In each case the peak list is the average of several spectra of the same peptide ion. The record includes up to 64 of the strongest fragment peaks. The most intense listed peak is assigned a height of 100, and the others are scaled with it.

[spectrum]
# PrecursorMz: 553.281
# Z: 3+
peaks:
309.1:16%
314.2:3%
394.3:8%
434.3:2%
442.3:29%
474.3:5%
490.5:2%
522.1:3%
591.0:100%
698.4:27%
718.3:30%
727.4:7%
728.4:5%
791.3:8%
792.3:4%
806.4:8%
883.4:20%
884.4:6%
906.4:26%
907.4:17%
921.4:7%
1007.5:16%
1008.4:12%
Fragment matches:
* 883.4 = y7
* 442.3 = y7++
* 591.0 = y10++ +PSL
* 698.4 = y12++ +TN
* 884.4 = y7 M+1
Suggested sequence: DFTNPSLPTEQRPR [0.60]

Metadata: Sample organism: Zea mays. Precursor fragmentation: HCD. Expect fragment mass errors of up to 0.5 m/z.